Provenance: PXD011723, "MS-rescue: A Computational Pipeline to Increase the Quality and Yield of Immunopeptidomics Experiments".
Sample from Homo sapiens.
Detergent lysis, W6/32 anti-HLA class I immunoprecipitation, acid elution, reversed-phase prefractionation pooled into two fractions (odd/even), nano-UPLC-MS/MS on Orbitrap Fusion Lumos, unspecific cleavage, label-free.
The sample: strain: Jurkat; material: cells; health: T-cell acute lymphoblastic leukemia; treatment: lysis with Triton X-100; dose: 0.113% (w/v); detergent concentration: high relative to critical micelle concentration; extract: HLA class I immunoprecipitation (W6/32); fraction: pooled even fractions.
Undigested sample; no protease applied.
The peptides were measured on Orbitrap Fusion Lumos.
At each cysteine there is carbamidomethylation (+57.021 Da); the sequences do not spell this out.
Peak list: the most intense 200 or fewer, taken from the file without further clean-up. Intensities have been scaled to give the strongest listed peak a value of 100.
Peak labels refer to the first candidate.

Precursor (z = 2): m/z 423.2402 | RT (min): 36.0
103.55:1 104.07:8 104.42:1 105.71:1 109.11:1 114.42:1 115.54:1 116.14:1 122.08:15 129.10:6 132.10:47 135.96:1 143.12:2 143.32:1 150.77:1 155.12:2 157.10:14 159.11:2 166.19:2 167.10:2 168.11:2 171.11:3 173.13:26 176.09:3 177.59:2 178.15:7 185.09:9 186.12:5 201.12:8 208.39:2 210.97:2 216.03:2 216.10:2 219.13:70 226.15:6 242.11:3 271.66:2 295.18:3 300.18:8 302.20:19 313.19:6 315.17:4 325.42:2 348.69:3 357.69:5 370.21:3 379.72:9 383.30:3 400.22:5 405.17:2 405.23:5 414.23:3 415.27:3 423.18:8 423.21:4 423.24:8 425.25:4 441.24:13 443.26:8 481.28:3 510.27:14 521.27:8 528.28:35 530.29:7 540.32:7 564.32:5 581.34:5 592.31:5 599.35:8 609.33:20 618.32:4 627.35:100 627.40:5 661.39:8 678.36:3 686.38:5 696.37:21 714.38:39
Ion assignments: y1 +I at 132.10; y2 +S at 219.13; y7 at 661.39; y8^2 +P at 379.72; b2 +SP at 185.09; b3 +K at 313.19; b4 +G at 370.21; b5 +A at 441.24; b6 +S at 528.28; b7 +V at 627.35; b8 +S at 714.38; b8^2 at 357.69; y2-18 at 201.12; b3-18 at 295.18; b6-18 at 510.27; b7-18 at 609.33; b8-18 at 696.37; b8-18^2 at 348.69; a2 at 157.10; a7 at 599.35; a8 at 686.38; p-18^2 at 414.23; int(KG) at 186.12; int(GAS) at 216.10; int(PK) at 226.15; int(GASV) at 315.17; int(PKGASV) at 540.32
Candidate peptides:
#1 SPKGASVSI 99%
Formula: C36H64N10O13
Monoisotopic mass: 844.4654 Da
Share of listed intensity explained: 67%
Bonds covered: 8 of 8
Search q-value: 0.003
Source protein: Solute carrier family 26 member 6 (SLC26A6, Q9BXS9)
Residues: 603-611
Protein's organism: Homo sapiens
Observed mass: 844.466 Da